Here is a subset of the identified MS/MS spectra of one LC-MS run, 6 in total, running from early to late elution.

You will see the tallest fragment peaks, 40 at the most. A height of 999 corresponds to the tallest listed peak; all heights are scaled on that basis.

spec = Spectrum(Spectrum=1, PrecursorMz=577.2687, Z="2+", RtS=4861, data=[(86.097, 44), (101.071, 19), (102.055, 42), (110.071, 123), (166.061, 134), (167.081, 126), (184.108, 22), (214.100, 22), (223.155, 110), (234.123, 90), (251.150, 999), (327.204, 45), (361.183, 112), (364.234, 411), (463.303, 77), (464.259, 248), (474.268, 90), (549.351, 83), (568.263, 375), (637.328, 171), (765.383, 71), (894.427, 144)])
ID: QMEQYIRGE
Confidence: 99%
Explained intensity: 30% | Backbone bonds with an ion: 5 of 8
Assigned peaks: imm L/I (86.097); a1 (101.071); imm E (102.055); y3 (361.183); y4 (474.268); prec-H2O^2 (568.263); y5 (637.328); y6 (765.383); y7 (894.427)

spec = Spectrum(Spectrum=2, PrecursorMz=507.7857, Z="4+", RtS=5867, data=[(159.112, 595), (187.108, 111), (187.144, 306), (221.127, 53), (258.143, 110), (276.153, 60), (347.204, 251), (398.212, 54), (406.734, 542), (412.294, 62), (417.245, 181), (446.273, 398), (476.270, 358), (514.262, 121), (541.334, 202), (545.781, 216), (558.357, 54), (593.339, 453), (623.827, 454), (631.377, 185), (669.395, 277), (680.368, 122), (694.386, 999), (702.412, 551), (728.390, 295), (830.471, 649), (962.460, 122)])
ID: KIVAEQLGVKEEEVTVEK
Confidence: 90%
Explained intensity: 25% | Backbone bonds with an ion: 8 of 17
Assigned peaks: y2-H2O (258.143); y2 (276.153); b4 (412.294); y4 (476.270); b5 (541.334); y9^2 (545.781); y11^2 (623.827); b6 (669.395); y12^2 (680.368); y8 (962.460)
Apparently also in the isolation window: TLKEGQAVTFVATR (3+), giving y3 (347.204); y4 (446.273); y5 (593.339); y6 (694.386); b7 (728.390)

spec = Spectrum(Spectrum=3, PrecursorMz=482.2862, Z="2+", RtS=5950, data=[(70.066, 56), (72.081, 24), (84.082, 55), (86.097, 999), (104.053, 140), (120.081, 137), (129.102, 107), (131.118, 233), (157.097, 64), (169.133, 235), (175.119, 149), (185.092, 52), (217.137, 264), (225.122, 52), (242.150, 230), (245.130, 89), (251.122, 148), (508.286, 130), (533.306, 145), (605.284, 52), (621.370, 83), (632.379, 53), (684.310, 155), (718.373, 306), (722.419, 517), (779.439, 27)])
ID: LQTLAYVR
Confidence: 98%
Explained intensity: 49% | Backbone bonds with an ion: 4 of 7
Assigned peaks: imm V (72.081); imm L/I (86.097); y1 (175.119); b2-NH3 (225.122); b2 (242.150); y4 (508.286); y5 (621.370); y6 (722.419)

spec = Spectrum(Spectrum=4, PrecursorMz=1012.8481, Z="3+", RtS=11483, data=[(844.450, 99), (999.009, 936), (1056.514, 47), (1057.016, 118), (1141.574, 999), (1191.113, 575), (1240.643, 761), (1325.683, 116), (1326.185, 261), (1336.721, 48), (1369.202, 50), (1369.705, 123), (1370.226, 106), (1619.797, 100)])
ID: NANSGIVVGIDPERDYPGGPLAGIELQER
Confidence: 90%
Explained intensity: 93% | Backbone bonds with an ion: 9 of 28
Assigned peaks: y7 (844.450); y18^2 (999.009); y19^2 (1056.514); y21^2 (1141.574); y22^2 (1191.113); y23^2 (1240.643); y25^2 (1325.683); y25^2 isotope (1326.185); y13 (1336.721); y26^2 (1369.202); y26^2 isotope (1369.705)

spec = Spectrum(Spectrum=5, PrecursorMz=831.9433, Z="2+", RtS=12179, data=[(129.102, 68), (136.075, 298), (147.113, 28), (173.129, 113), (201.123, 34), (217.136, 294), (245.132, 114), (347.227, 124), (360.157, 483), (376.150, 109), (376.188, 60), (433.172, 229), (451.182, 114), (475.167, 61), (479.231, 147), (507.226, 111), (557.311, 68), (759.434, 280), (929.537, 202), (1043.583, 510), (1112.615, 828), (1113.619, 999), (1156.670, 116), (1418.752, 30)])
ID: MLDFINGLGQQVSLK
Confidence: 99%
Explained intensity: 50% | Backbone bonds with an ion: 8 of 14
Assigned peaks: y1-H2O (129.102); y1 (147.113); internal SL-CO (173.129); internal SL (201.123); a2 (217.136); b2 (245.132); y3 (347.227); b3 (360.157); internal LDF (376.188); a4 (479.231); b4 (507.226); y7 (759.434); y9 (929.537); y10 (1043.583); y11 (1156.670); y13 (1418.752)

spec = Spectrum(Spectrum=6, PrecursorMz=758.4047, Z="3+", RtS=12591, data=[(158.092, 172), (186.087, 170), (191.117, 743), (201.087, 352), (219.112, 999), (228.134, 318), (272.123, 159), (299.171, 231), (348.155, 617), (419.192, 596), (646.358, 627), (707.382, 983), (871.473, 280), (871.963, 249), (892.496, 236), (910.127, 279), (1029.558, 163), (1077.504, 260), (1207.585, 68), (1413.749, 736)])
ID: FAEAINLTPSSLHFVPMSALK
Confidence: 90%
Explained intensity: 85% | Backbone bonds with an ion: 8 of 20
Assigned peaks: a2 (191.117); internal AE (201.087); b2 (219.112); internal IN (228.134); internal AEA (272.123); internal AIN (299.171); b3 (348.155); b4 (419.192); y6 (646.358); y13^2 (707.382); y16^2 (871.473); y8 (892.496); y9 (1029.558); y13 (1413.749)

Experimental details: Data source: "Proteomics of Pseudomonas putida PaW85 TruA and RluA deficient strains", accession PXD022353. The sample was sourced from Pseudomonas putida KT2440. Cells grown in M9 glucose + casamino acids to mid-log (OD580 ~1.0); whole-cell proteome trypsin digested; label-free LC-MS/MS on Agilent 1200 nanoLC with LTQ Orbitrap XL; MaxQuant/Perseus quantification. Protein cleavage by trypsin. The instrument was LTQ Orbitrap XL.